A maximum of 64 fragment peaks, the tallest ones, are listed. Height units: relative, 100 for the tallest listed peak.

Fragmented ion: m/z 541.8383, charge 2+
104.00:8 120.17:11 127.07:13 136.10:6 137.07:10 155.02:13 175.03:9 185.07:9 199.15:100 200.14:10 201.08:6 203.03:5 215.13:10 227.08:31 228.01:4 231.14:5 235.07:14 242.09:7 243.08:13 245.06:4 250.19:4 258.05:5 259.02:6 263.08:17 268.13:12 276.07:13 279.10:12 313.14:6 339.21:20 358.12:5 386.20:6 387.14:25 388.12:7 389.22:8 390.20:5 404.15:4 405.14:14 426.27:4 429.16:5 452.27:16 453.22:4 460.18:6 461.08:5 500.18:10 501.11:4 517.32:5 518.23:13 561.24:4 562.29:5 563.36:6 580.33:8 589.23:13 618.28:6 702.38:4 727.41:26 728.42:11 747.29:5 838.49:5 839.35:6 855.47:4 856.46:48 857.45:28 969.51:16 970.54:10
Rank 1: LLEFQLALK(+8)
Conf.: very high
Chemical formula: C46[13C]6H87N9[15N]2O13
Calculated mass: 1081.6627 Da
Matched intensity: 52%
Cleavages seen: 8 of 8
From protein: Stress-induced-phosphoprotein 1 (STIP1, P31948)
Protein positions: 407-415
Neutral mass: 1081.662 Da
Order not fixed by the main ion series: none
Explained peaks: y1-H2O = 137.07; y1 = 155.02; a2 = 199.15; b2 = 227.08; y2-H2O = 250.19; y2 = 268.13; y3 = 339.21; y4 = 452.27; y4 iso1 = 453.22; y5-H2O = 562.29; y5-NH3 = 563.36; y5 = 580.33; y6 = 727.41; y6 iso1 = 728.42; y7-H2O = 838.49; y7-NH3 = 839.35; y7 = 856.46; y7 iso1 = 857.45; y8 = 969.51; y8 iso1 = 970.54

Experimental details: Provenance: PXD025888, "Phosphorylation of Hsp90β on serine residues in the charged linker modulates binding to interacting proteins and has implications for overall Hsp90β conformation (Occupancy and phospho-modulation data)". The material is from Homo sapiens. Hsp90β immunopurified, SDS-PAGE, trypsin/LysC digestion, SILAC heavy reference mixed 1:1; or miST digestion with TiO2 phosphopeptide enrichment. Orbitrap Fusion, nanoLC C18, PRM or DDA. The data come from Orbitrap Fusion. The fragment scans are low resolution (about ±0.5 m/z).